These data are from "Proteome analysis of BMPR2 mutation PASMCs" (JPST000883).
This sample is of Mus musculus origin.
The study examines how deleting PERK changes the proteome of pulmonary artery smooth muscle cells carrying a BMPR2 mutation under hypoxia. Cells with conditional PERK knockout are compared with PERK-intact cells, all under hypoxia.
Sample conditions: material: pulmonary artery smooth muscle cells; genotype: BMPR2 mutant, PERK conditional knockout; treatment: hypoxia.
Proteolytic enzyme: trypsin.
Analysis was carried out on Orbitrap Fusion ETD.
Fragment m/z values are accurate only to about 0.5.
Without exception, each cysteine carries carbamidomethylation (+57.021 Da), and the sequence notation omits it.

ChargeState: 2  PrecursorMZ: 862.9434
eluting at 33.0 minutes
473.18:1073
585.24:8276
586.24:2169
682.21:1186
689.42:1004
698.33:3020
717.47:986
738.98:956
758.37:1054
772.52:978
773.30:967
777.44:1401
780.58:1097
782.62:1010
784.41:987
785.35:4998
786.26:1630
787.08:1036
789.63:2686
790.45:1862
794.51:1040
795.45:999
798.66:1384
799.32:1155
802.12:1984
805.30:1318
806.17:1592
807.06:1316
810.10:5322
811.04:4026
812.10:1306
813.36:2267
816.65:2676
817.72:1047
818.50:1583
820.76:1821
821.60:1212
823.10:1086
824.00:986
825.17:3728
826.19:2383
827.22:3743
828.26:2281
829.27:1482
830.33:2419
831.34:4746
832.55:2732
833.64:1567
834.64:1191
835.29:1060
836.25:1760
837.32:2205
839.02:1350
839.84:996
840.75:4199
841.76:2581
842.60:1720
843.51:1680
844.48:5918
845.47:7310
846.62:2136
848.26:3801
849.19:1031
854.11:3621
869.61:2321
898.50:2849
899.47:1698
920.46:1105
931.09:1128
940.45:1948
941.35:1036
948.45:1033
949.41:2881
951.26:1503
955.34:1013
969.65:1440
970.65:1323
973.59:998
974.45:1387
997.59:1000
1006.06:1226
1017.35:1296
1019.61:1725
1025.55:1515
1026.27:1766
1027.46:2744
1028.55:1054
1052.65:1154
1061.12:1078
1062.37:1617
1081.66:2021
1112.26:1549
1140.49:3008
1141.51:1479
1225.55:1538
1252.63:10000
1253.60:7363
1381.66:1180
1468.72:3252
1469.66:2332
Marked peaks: 1252.63 [y(11)] | 585.24 [y(5)] | 1253.60 [y(11) 13C] | 785.35 [y(7)] | 827.22 [b(7)] | 854.11 [precursor-H2O^2] | 1468.72 [y(13)] | 698.33 [y(6) or b(6)] | 1140.49 [b(10)] | 898.50 [y(8)] | 1027.46 [y(9) or b(9)] | 1469.66 [y(13) 13C] | 828.26 [b(7) 13C] | 586.24 [y(5) 13C] | 940.45 [b(8)] | 899.47 [y(8) 13C] | 786.26 [y(7) 13C] | 1141.51 [b(10) 13C] | 1381.66 [y(12)] | 473.18 [b(4)] | 941.35 [b(8) 13C]
Candidates:
1. KQSEPQEISLPSPER, probability 0.99
Elemental formula: C73H121N21O27 | Explained intensity: 33% | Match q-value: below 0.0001 | Organism: Mus musculus